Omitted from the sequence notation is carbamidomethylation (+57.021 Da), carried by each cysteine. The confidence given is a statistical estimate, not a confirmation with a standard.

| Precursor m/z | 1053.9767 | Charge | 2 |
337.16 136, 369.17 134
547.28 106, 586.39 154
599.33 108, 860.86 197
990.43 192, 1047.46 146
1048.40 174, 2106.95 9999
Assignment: KYVAHDETNDCNIGDTVR (0.60)
Observed mass: 2105.939 Da
Peaks accounted for: parent at 2106.95, b5 at 599.33, y5 at 547.28

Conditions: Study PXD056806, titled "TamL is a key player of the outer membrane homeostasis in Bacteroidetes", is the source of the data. The sample was taken from Flavobacterium johnsoniae. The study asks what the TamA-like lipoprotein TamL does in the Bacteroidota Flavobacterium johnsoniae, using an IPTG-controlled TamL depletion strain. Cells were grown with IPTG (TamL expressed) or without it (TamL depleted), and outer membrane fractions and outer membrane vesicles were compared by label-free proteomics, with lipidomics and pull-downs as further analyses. Conditions of this sample: medium: CYE medium. Proteolytic enzyme: trypsin. Acquisition instrument: timsTOF Pro.